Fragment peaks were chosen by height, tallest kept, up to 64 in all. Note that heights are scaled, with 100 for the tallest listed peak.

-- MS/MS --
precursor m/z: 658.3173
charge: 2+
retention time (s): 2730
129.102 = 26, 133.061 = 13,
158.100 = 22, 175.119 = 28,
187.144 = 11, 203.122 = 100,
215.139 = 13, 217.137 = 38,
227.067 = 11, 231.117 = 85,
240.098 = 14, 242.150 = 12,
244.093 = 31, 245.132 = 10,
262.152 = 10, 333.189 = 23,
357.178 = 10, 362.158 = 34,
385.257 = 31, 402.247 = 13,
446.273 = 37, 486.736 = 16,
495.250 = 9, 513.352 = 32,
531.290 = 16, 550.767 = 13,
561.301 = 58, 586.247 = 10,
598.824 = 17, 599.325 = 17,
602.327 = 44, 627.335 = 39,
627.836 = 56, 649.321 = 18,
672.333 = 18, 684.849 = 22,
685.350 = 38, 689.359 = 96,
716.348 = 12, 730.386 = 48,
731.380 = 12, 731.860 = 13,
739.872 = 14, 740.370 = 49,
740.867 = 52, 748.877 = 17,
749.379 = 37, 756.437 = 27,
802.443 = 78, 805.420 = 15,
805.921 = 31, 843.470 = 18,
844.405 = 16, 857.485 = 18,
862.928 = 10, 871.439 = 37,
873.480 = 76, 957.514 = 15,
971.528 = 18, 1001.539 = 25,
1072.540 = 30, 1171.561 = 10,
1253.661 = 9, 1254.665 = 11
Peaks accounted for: y1 (175.12), y3 (402.25), y4 (531.29), y5 (602.33), y6 (730.39), y7 (843.47), y8 (957.51), y9 (1072.54), b2 (244.09), b5 (586.25), b2-17 (227.07)
Proposed sequence: DQDNLQAELNR (prob. 99%)
Formula: C52H86N18O22; Calculated monoisotopic mass: 1314.6164 Da; Explained intensity: 15%; Cleavages seen: 8 of 10; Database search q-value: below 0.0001; Precursor neutral mass: 1314.620 Da; Stretches of unproven order: D1-Q2, L9-N10
Likely also present: MVMIQDGPQNTGADKPLR [z=3] - b2 (231.12), b3 (362.16), y3 (385.26), y4 (513.35), y7 (756.44), y8 (857.49), y9 (971.53), y12 (1253.66)

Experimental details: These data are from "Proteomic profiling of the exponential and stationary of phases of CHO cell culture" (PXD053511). In terms of species, the sample is from Cricetulus griseus. Cells treated briefly with cycloheximide, pelleted, RIPA lysis with sonication, semi-automated SP3 tryptic digestion; nano-LC C18 (50 cm PepMap) 140 min gradient, Orbitrap Eclipse positive-mode DDA with HCD, Orbitrap MS2. The sample: strain: CHO-K1GS (non-antibody producing); material: cell pellet; medium: CD FortiCHO with 4 mM L-glutamine; treatment: cycloheximide before harvest; dose: 100 µg/ml for 5 min; time: 96 h (exponential phase). Digestion of the proteins employed trypsin. Mass spectrometer: Orbitrap Eclipse. Fragmentation method: HCD.